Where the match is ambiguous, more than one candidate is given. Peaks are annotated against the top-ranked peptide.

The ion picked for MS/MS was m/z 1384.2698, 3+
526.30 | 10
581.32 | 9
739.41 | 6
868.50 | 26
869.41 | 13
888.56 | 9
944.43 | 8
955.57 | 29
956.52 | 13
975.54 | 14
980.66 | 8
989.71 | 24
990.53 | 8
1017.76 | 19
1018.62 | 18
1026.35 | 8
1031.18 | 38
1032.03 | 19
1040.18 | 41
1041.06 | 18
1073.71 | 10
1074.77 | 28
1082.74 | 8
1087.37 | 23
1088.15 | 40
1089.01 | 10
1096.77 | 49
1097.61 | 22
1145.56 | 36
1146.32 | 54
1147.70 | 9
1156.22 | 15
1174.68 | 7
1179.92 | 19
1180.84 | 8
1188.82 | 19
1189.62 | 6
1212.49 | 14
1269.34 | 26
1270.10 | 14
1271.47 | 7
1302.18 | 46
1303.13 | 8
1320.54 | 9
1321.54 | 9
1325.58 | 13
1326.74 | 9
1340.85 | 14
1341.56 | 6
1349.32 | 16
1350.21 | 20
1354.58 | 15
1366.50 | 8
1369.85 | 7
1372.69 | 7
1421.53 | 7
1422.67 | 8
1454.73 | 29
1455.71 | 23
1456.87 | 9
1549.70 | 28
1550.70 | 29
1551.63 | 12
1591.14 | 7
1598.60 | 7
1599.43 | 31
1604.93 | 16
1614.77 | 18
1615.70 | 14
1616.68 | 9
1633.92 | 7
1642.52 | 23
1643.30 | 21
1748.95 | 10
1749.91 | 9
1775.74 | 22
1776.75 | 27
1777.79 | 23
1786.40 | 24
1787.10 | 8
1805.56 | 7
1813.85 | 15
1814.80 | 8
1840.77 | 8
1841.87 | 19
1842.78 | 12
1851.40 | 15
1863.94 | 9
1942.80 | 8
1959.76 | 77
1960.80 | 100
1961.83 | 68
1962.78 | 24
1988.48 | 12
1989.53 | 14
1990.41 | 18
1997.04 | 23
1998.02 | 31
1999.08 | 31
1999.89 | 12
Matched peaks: y4+ = 526.30; b2+ = 581.32; b4+ = 739.41; b5+ = 868.50; b5+ iso1 = 869.41; y15++ = 888.56; y7+ = 944.43; b6+ = 955.57; b6+ iso1 = 956.52; y17++ or y25+++ = 980.66; b14++ = 989.71; b15++ = 1040.18; y19++ or b16-H2O++ = 1087.37; b16++ = 1096.77; y20++ = 1156.22; b18++ = 1188.82; y22++ = 1269.34; y10+ = 1320.54; b9+ = 1325.58; b9+ iso1 = 1326.74; y23++ = 1349.32; y11+ = 1421.53; y11+ iso1 = 1422.67; b10+ = 1454.73; b10+ iso1 = 1455.71; y13+ = 1549.70; y27++ = 1598.60; b11+ = 1614.77; b11+ iso1 = 1615.70; y28++ = 1642.52; b28++ = 1748.95; y15+ = 1775.74; b13+ = 1840.77; y17-NH3+ = 1942.80; y17+ = 1959.76; y17+ iso1 = 1960.80
Ranking:
#1 (tmtpro)-FEASESPC(cam)LEC(cam)PEHTLPSPEGATSC(cam)EC(cam)EEGFFR, near certain, 99%
Formula: C169[13C]7H261N43[15N]2O63S4 | Share of listed intensity explained: 40% | Bonds covered: 18 of 32 | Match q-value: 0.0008 | Observed mass: 4149.788 Da | Residues the ladder does not order: F1-E2, A3-S4, P7-L9, P12-E13, P17-S18, P19-E20, G21-A22, S24-E26, C27-E28, G30-R33

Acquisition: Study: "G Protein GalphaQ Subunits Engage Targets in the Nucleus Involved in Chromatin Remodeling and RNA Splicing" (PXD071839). The sample derives from Homo sapiens. The sample: strain: HEK293A; material: cells; extract: streptavidin pulldown of biotinylated proteins; multiplexed conditions: Galphaq(Q209L)-TurboID, Galphaq(wild type)-TurboID, TurboID-CaaX control. The enzyme used for digestion was trypsin. Recorded with CID fragmentation (instrument: Orbitrap Fusion). MS2 resolution: low (0.5 m/z tolerance).